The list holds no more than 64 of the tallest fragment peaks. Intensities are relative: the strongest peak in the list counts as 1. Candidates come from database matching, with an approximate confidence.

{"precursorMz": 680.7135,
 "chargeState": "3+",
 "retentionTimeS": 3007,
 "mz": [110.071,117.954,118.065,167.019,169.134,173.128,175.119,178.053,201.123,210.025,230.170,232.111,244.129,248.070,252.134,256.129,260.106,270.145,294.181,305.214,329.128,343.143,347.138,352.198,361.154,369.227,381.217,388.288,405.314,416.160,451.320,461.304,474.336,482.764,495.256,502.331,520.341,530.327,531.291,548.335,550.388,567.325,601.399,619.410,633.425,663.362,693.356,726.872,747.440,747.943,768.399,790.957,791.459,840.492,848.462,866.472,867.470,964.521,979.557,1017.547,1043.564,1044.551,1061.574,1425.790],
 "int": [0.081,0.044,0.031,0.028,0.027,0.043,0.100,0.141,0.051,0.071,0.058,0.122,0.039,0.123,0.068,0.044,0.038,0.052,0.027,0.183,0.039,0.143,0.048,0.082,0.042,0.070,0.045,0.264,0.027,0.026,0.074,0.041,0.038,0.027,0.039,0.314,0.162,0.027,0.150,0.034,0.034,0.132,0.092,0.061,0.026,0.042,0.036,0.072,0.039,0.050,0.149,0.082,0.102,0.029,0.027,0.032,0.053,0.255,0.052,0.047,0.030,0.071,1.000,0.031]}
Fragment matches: {"a2": 173.128, "y1": 175.119, "b2": 201.123, "internal-C[Carbamidomethyl]V-CO": 232.111, "internal-SC[Carbamidomethyl]": 248.070, "internal-C[Carbamidomethyl]V": 260.106, "internal-PPV": 294.181, "whole tag": 305.214, "internal-SC[Carbamidomethyl]V-H2O": 329.128, "b3-H2O": 343.143, "internal-SC[Carbamidomethyl]V": 347.138, "y3-NH3": 352.198, "b3": 361.154, "y3": 369.227, "y9^2": 482.764, "internal-PPVSN": 495.256, "internal-SK[TMTpro]-H2O": 502.331, "internal-SK[TMTpro]": 520.341, "y10^2": 531.291, "y5": 567.325, "internal-VSK[TMTpro]-H2O": 601.399, "internal-VSK[TMTpro]": 619.410, "y6-H2O": 663.362, "y11^2": 747.440, "y11^2 isotope": 747.943, "y7": 768.399, "y12^2": 790.957, "y12^2 isotope": 791.459, "y13^2": 840.492, "y8": 867.470, "y9": 964.521, "b6": 979.557, "y10-H2O": 1043.564, "y10-NH3": 1044.551, "y10": 1061.574}
Possible sequences:
* ISC[Carbamidomethyl]VSK[TMTpro]PPVSNPTPPR (firm)
Elemental formula: C83[13C]7H151N23[15N]2O26S | Monoisotopic mass: 2039.1158 Da | Precursor mass error: +1.4 ppm | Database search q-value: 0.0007 | Protein match: Dual specificity mitogen-activated protein kinase kinase 3 (Map2k3, O09110) | Protein positions: 27-42 | Taxon: Mus musculus | Precursor neutral mass: 2039.119 Da | Order not fixed by the main ion series: I1-S2, S10-N11, P12-T13

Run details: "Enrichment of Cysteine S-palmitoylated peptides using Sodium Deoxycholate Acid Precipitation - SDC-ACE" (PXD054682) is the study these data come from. Species in the dataset: Acyrthosiphon pisum and Mus musculus. The study introduces SDC-ACE, an enrichment method for S-palmitoylated peptides based on their co-precipitation with sodium deoxycholate under acidic conditions. It is applied to mouse brain, to six mouse tissues compared by TMTpro labelling, and to brains of diabetic db/db mice versus wild type. Recorded for this sample: material: tissue membrane protein fraction (pooled TMT mix of six tissues); tmt channels: kidney, heart, brain, liver, brown adipose tissue, white adipose tissue (2 replicates each), tissue mixture; extract: SDC-ACE enriched de-palmitoylated peptides; method: TMTpro labelling, high pH RP fractionation, Orbitrap Exploris 480, HCD; fraction: high pH fraction 04. Digestion enzyme: trypsin. MS/MS fragmentation: HCD.